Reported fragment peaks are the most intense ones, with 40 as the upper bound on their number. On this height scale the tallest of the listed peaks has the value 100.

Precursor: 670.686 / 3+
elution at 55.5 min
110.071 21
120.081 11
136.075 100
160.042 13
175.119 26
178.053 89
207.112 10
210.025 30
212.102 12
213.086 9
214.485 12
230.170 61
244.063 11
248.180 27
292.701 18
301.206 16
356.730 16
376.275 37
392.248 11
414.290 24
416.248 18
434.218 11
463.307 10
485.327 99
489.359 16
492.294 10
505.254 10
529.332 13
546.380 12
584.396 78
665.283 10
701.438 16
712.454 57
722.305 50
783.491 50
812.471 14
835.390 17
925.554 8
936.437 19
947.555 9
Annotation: 136.075 is Imm-Y; 175.119 is y1; 230.170 is whole tag; 301.206 is b1; 414.290 is b2; 434.218 is y4; 485.327 is b3; 505.254 is y5; 584.396 is b4; 665.283 is y6; 712.454 is b5; 722.305 is y7; 783.491 is b6; 835.390 is y8; 936.437 is y9
Interpretation: (+229.16)-AIAVQAYQTLGC(+57.02)AGMAR - high
Theoretical neutral mass: 2009.0389 Da | Intensity explained: 58% | Bond coverage: 13 of 16

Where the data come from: The protease here was trypsin.